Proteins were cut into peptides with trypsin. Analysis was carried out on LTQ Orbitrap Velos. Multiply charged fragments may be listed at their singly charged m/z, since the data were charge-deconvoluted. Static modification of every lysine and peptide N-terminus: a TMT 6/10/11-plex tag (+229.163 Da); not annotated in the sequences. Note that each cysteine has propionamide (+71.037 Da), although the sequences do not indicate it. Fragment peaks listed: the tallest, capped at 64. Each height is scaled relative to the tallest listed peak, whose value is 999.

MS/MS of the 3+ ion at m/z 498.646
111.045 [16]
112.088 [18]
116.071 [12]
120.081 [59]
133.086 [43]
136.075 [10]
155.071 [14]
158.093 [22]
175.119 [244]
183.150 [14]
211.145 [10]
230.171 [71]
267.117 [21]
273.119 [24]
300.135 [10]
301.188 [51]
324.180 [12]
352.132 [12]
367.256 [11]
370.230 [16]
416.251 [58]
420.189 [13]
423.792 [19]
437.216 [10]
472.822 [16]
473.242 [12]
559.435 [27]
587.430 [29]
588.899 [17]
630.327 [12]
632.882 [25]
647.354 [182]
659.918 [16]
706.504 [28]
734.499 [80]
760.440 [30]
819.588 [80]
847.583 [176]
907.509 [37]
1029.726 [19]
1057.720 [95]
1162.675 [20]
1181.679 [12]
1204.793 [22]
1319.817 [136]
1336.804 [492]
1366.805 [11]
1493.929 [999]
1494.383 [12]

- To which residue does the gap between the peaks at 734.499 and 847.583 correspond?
  A gap of 113.084 fits leucine or isoleucine (L/I), residue mass 113.084.

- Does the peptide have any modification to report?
  None.

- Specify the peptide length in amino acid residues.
  Its length is 8 residues.

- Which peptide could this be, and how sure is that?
  KFLPLFDR - 99%

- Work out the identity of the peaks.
  imm. R-NH3: 112.088
imm. F: 120.081
y1-NH3: 158.093
y1: 175.119
intact tag: 230.171
y2-NH3: 273.119
y5(2+): 324.180
y3-NH3: 420.189
y3: 437.216
b4(2+): 472.822
internal PLFD: 473.242
a1: 559.435
b1: 587.430
y5-NH3: 630.327
y5: 647.354
a2: 706.504
b2: 734.499
y6: 760.440
a3: 819.588
b3: 847.583
y7: 907.509
a5: 1029.726
b5: 1057.720
b6: 1204.793
b7: 1319.817
p: 1493.929

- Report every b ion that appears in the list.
  b1, b2, b3, b4, b5, b6 and b7.

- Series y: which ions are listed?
  y1, y3, y5, y6 and y7.